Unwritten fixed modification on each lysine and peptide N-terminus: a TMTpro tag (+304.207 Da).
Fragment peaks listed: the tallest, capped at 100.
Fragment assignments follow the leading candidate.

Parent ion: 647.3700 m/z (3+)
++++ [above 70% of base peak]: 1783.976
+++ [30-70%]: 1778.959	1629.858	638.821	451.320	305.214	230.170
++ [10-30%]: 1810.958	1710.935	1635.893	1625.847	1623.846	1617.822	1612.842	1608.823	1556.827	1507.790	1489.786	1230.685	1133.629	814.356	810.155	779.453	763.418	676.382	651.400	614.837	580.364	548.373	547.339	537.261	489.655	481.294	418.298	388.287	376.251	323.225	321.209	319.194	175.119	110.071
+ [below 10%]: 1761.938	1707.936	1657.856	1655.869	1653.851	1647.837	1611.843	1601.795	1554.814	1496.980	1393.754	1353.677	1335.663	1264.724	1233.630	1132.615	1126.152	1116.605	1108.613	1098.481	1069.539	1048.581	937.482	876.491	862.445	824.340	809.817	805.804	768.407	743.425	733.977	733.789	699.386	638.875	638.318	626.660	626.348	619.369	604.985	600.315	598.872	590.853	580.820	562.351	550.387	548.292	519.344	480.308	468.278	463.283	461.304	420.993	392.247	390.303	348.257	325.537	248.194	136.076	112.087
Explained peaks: 451.320 = y1 | 580.364 = y2 | 651.400 = y3 | 779.453 = y4 | 1264.724 = y8 | 1393.754 = y9 | 418.298 = b1 | 547.339 = b2 | 676.382 = b3 | 763.418 = b4 | 876.491 = b5 | 1489.786 = b10 | 562.351 = y2-H2O | 390.303 = a1 | 519.344 = a2 | 112.087 = imm R-NH3 | 305.214 = cleaved tag
Putative peptide: LEESLREQAEK
Estimated probability: 99%
PTMs: only the fixed ones
Calculated monoisotopic mass: 1939.0872 Da
Intensity explained: 20%
Bond coverage: 9 of 10
Protein: ATP-sensitive inward rectifier potassium channel 10 (Kcnj10, Q9JM63)
Measured neutral mass: 1939.088 Da

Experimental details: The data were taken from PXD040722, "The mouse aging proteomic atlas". The biological material was derived from Mus musculus. Recorded for this sample: strain: C57BL/6J; genotype: wild type; mixed in run: ages 6, 15, 24 and 30 months. The peptides come from proteins digested with trypsin. MS instrument: Orbitrap Fusion Lumos.